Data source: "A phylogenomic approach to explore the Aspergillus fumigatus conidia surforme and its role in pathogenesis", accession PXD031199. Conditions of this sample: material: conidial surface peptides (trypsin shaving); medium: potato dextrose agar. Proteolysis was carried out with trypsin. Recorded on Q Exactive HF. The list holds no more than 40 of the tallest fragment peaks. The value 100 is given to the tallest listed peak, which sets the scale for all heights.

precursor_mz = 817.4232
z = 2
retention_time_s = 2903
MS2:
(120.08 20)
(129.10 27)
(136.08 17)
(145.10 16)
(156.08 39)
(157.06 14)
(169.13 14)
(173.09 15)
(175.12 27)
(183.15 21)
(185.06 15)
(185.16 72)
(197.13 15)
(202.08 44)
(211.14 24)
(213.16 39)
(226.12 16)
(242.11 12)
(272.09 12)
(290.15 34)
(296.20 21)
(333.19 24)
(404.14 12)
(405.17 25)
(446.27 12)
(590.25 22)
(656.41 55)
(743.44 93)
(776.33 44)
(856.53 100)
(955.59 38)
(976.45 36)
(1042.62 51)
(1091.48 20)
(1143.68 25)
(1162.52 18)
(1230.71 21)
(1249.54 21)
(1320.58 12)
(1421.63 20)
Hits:
  SNSDSTSVISPIIGTR, probability 0.99
Calculated monoisotopic mass: 1632.8319 Da
Bonds covered: 11 of 15
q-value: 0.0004
Measured neutral mass: 1632.832 Da
Matched peaks:
  856.53 y8
  743.44 y7
  185.16 int(VI-CO)
  656.41 y6
  1042.62 y10
  202.08 b2
  213.16 int(VI)
  955.59 y9
  175.12 y1
  1143.68 y11
  333.19 y3
  211.14 int(PI)
  183.15 int(PI-CO)
  1230.71 y12
  185.06 b2-NH3
  272.09 b3-NH3
  404.14 b4
  446.27 y4